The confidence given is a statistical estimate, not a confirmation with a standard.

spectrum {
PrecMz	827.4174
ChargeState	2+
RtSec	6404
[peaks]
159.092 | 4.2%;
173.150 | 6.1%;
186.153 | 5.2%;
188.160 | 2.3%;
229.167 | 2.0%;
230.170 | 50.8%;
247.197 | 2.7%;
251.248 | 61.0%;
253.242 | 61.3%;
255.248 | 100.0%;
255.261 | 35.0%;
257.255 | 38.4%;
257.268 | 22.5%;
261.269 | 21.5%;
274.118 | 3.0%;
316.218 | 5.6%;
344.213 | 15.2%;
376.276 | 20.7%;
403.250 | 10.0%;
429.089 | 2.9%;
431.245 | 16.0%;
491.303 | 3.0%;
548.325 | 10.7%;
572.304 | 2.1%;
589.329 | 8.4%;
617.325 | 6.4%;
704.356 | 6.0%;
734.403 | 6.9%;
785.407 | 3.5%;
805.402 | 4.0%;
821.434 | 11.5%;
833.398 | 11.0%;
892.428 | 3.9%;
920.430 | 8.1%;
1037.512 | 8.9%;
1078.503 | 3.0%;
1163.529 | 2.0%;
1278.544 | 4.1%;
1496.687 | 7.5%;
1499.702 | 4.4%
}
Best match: (+229.16)-NSWSESWGDK(+229.16)
Confidence: firm
PTMs: a TMT 6/10/11-plex tag on the N-terminus and a TMT 6/10/11-plex tag on K10
Chemical formula: C68[13C]8H110N16[15N]2O23
Precursor error: +0.1 ppm
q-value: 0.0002
Protein match: Zgc:174153 (A0A3Q2E593)
Residues: 303-312
Organism: Cyprinodon variegatus
Precursor neutral mass: 1652.820 Da
Marked peaks: cleaved tag 230.170, y1 376.276, b2 431.245, b1 344.213, y5 821.434, b5 833.398, y3 548.325, a2 403.250, y7 1037.512, a3 589.329, b6 920.430, y4 734.403, b3 617.325, b4 704.356, a1 316.218, W immonium 159.092, a5 805.402, y2 491.303, b8 1163.529

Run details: The sample was prepared from Cyprinodon variegatus. Conditions of this sample: run type: fraction series; material: liver; sex: male; TMT mix: 5 ethinyl estradiol 100 ng/L pools and 5 solvent control (DMSO) pools; time: 7 days exposure. Proteins were cut into peptides with trypsin. The instrument was LTQ Orbitrap Elite.